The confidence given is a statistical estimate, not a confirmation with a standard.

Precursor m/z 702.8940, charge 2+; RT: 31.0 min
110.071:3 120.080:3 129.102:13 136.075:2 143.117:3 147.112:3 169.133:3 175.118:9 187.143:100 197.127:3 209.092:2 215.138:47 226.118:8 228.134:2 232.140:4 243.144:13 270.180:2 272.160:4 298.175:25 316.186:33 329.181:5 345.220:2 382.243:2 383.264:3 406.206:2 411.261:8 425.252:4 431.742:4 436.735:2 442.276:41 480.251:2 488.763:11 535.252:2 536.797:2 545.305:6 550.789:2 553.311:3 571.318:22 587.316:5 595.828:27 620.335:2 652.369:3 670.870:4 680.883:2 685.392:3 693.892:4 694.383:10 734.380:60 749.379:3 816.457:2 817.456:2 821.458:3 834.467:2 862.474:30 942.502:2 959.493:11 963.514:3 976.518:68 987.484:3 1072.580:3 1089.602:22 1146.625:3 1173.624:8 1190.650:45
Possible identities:
  TITINKYEPLGR	firm, 99%
Mods: none; Theoretical neutral mass: 1403.7773 Da; Intensity explained: 90%; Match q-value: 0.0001; Precursor neutral mass: 1403.773 Da
Labelled peaks: y1 175.118, y2 232.140, y3 345.220, y4 442.276, y5 571.318, y6 734.380, y7 862.474, y7(2+) 431.742, y8 976.518, y8(2+) 488.763, y9 1089.602, y9(2+) 545.305, y10 1190.650, y10(2+) 595.828, y11(2+) 652.369, b2 215.138, b3 316.186, b7 834.467, b8 963.514, y4-NH3 425.252, y5-H2O 553.311, y8-NH3 959.493, y8-NH3(2+) 480.251, y9-NH3 1072.580, y9-NH3(2+) 536.797, y10-NH3 1173.624, y10-NH3(2+) 587.316, b2-H2O 197.127, b3-H2O 298.175, b4-H2O 411.261, b7-H2O 816.457, a2 187.143, precursor-H2O(2+) 693.892, precursor-NH3(2+) 694.383, IN internal 228.134, NK internal 243.144, TIN internal 329.181, NKY internal 406.206, NKYE internal 535.252, Imm-Y 136.075, b7-H2O isotope 817.456

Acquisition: Cleavage enzyme: trypsin. Mass spectrometer: Orbitrap Exploris 480. Fragmentation method: HCD.